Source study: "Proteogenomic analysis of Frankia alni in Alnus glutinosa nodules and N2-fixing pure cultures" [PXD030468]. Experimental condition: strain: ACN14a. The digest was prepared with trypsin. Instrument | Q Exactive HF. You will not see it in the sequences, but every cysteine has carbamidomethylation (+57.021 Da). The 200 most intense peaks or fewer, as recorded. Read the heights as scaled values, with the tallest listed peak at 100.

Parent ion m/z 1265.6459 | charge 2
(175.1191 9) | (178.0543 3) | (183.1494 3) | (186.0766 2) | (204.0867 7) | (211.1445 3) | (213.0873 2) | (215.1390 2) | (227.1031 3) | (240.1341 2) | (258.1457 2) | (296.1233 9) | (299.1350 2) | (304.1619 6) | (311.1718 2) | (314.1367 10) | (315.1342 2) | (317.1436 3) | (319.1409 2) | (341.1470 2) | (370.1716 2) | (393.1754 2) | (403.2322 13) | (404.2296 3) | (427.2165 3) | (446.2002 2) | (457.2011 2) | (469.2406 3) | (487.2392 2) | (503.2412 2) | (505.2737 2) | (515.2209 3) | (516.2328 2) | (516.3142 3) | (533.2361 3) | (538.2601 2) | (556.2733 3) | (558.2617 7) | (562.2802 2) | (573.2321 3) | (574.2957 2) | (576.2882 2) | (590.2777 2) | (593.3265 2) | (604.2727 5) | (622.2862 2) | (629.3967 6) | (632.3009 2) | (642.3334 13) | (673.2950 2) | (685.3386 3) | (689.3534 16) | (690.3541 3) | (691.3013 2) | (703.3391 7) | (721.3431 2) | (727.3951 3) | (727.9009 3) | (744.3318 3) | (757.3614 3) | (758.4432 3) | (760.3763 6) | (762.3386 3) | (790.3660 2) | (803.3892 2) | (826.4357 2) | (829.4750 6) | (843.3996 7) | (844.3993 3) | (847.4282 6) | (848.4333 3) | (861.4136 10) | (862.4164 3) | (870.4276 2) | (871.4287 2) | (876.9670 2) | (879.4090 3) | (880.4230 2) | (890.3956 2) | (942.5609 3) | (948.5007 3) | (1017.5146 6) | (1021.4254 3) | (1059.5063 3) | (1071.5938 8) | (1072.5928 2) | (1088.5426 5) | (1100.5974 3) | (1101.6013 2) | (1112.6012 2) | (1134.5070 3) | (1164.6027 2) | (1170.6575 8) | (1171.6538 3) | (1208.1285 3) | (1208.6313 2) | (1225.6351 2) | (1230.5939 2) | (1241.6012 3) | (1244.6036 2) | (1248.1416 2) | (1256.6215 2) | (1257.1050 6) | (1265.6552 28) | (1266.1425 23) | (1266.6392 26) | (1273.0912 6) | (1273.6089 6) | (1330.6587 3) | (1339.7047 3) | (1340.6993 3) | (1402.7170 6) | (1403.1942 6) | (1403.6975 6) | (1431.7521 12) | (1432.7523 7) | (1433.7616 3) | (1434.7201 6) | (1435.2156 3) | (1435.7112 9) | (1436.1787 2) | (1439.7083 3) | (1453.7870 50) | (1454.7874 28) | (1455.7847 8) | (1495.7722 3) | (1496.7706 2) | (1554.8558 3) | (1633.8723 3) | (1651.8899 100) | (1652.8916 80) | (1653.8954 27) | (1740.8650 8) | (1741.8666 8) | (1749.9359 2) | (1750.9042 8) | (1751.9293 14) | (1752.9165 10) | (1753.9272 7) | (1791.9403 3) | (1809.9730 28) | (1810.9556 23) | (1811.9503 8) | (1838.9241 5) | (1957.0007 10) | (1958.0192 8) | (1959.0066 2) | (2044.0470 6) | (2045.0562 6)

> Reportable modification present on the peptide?
None.

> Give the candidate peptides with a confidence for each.
AVSAGTSFGTPTPGEVELAELIVER
Match confidence: probable
Next best: none in contention

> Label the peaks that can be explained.
y1 at 175.1191, b3-H2O at 240.1341, b3 at 258.1457, y2 at 304.1619, b4-H2O at 311.1718, int(SAGT) at 317.1436, int(GTSF) at 393.1754, y3 at 403.2322, b6-H2O at 469.2406, y4 at 516.3142, b7-H2O at 556.2733, y5 at 629.3967, b8-H2O at 703.3391, b8 at 721.3431, y13++ at 727.3951, y13++ isotope at 727.9009, y6 at 758.4432, b9-H2O at 760.3763, y15++ at 826.4357, y7 at 829.4750, b10-H2O at 861.4136, b10-H2O isotope at 862.4164, y16++ at 876.9670, b10 at 879.4090, y8 at 942.5609, b12-H2O at 1059.5063, y9 at 1071.5938, y9 isotope at 1072.5928, y10 at 1170.6575, y10 isotope at 1171.6538, precursor++ at 1265.6552, y12-NH3 at 1339.7047, y12-NH3 isotope at 1340.6993, y13 at 1453.7870, y13 isotope at 1454.7874, y13 2nd isotope at 1455.7847, y14 at 1554.8558, y15-H2O at 1633.8723, y15 at 1651.8899, y15 isotope at 1652.8916, y15 2nd isotope at 1653.8954, y17-H2O at 1791.9403, y17 at 1809.9730, y18 at 1957.0007, y18 isotope at 1958.0192, y18 2nd isotope at 1959.0066, y19 at 2044.0470, y19 isotope at 2045.0562

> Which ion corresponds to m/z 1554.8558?
mz=1554.8558; ion=y14; description=the last 14 residues (TPGEVELAELIVER), charge 1+

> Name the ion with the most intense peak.
m/z 1651.8899 represents y15, namely the last 15 residues (PTPGEVELAELIVER), charge 1+.